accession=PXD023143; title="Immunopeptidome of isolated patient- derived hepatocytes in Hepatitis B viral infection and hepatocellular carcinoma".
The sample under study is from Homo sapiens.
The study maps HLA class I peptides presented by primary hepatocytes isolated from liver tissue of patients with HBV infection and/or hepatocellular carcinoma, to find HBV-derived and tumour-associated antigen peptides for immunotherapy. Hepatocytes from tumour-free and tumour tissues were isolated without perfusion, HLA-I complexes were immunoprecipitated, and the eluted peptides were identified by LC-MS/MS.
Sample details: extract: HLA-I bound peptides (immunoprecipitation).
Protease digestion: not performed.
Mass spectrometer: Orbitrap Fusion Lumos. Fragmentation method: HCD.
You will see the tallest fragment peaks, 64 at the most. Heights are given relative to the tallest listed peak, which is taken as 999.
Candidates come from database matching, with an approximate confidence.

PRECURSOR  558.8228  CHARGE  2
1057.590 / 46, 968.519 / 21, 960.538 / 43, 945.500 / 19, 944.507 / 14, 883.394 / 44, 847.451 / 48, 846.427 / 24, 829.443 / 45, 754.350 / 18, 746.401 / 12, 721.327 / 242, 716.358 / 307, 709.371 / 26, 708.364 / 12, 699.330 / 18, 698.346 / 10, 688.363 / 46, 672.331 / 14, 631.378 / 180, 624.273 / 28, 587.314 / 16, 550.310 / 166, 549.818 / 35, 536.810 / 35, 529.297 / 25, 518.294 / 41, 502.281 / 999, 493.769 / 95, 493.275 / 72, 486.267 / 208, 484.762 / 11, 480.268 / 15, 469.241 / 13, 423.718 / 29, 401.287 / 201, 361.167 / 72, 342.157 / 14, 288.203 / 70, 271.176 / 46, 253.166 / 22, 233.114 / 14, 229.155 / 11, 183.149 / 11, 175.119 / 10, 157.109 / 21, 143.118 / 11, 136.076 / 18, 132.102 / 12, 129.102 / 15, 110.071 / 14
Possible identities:
* RLTDTEIRI | high
Theoretical neutral mass: 1115.6299 Da; Precursor mass error: +1.1 ppm; Cleavages seen: 8 of 8; From protein: NLR family CARD domain-containing protein 4 (NLRC4, Q9NPP4); Species: Homo sapiens; Precursor neutral mass: 1115.631 Da; Order taken from the database: none
Assignments: y1 at 132.102, b2-NH3 at 253.166, y2-NH3 at 271.176, y2 at 288.203, y3 at 401.287, b4-NH3 at 469.241, b8-NH3²⁺ at 484.762, b4 at 486.267, b8²⁺ at 493.275, precursor-H2O²⁺ at 549.818, precursor-NH3²⁺ at 550.310, b5 at 587.314, y5 at 631.378, a6 at 688.363, b6-H2O at 698.346, b6-NH3 at 699.330, b6 at 716.358, y6 at 746.401, b7 at 829.443, y7 at 847.451, y8 at 960.538, b8-NH3 at 968.519